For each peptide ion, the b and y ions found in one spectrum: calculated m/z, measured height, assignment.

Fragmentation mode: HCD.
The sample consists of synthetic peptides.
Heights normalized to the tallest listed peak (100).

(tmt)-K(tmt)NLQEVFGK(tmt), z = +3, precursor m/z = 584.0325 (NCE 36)
290.686 3 y3++
294.218 8 b1++
351.239 23 b2++
376.276 10 y1+
407.781 27 b3++
433.297 38 y2+
471.810 51 b4++
536.332 100 b5++
580.366 47 y3+
585.866 32 b6++
587.428 3 b1+
659.400 9 b7++
679.434 18 y4+
687.911 3 b8++
701.471 3 b2+
808.477 13 y5+
814.555 2 b3+
936.535 6 y6+
942.614 3 b4+
1049.619 2 y7+
1071.656 5 b5+
1163.662 3 y8+
1170.725 3 b6+
1317.793 1 b7+

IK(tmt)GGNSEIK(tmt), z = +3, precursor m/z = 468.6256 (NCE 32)
376.276 100 y1+
393.737 5 b6++
471.349 15 b2+
489.360 89 y2+
585.392 13 b4+
618.402 22 y3+
645.893 7 y8++
699.435 11 b5+
705.434 19 y4+
915.510 6 b7+

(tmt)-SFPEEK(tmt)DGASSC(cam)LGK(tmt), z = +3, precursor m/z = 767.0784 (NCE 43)
317.202 100 b1+
376.276 29 y1+
433.297 41 y2+
464.271 44 b2+
546.381 15 y3+
561.323 2 b3+
588.837 3 b6++
646.350 11 b7++
674.861 4 b8++
690.366 11 b4+
706.412 8 y4+
710.380 3 b9++
740.913 2 y10++
753.896 2 b10++
793.444 10 y5+
805.435 2 y11++
819.409 8 b5+
880.476 9 y6+
918.482 5 y13++
951.513 3 y7+
1008.535 15 y8+
1123.562 4 y9+

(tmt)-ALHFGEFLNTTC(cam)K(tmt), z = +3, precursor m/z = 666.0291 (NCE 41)
268.657 3 y2++
276.179 64 b3++
301.207 27 b1+
319.181 1 y3++
349.713 23 b4++
376.276 34 y1+
378.224 66 b5++
414.291 86 b2+
442.745 100 b6++
516.279 21 b7++
536.306 46 y2+
551.350 89 b3+
572.821 2 b8++
629.843 1 b9++
637.354 30 y3+
698.419 9 b4+
738.402 17 y4+
755.440 8 b5+
852.445 17 y5+
884.483 15 b6+
965.529 4 y6+
1031.551 4 b7+
1112.597 1 y7+

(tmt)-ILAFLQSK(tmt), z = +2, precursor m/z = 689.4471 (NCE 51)
343.254 100 b1+
376.276 16 y1+
456.338 76 b2+
463.308 21 y2+
527.375 59 b3+
591.366 9 y3+
674.444 16 b4+
704.450 5 y4+
787.528 2 b5+
851.519 2 y5+
922.556 1 y6+